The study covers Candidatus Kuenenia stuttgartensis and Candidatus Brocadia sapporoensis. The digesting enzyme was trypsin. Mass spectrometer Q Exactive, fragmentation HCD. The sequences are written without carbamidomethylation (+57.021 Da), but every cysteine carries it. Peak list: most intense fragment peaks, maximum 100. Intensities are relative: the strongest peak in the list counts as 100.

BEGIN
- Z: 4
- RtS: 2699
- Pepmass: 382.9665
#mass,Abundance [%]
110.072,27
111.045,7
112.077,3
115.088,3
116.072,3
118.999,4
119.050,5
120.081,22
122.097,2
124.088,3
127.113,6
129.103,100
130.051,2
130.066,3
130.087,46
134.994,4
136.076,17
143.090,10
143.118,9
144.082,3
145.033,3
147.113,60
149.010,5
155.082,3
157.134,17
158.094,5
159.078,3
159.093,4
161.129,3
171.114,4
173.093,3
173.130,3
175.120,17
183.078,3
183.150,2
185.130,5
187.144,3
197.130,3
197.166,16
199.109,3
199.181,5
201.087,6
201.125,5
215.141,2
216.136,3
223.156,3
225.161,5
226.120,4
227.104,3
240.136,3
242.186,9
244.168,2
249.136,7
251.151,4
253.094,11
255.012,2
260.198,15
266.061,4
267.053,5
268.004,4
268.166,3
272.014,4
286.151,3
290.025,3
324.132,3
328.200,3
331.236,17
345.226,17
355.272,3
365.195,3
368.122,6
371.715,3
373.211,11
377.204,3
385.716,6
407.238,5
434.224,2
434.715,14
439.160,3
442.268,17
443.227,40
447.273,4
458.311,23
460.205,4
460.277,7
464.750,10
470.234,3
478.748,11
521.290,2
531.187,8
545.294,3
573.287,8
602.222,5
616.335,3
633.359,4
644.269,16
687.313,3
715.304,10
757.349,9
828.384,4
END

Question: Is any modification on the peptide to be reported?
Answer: No, none to report.

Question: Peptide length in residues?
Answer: Its length is 13 residues.

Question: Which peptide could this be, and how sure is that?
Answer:
  KIIYDHDALEAIK: 0.99

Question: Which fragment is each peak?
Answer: 147.113 (y1+); 260.198 (y2+); 331.236 (y3+); 460.277 (y4+); 242.186 (b2+); 355.272 (b3+); 633.359 (b5+); 385.716 (b6++); 443.227 (b7++); 478.748 (b8++); 129.103 (y1-H2O+); 130.087 (y1-NH3+); 442.268 (y4-H2O+); 225.161 (b2-NH3+); 616.335 (b5-NH3+); 377.204 (b6-NH3++); 434.224 (b7-H2O++); 434.715 (b7-NH3++); 470.234 (b8-NH3++); 324.132 (int HDA); 368.122 (int DHD); 439.160 (int DHDA); 531.187 (int YDHD); 110.072 (imm. H); 136.076 (imm. Y)
Further peaks fit a co-eluting peptide: SKEDIIIGLR, 3+, precursor 381.90. Ions: 175.120 (y1+); 216.136 (b2+); 345.226 (y3+); 458.311 (y4+); 460.205 (b4+); 573.287 (b5+)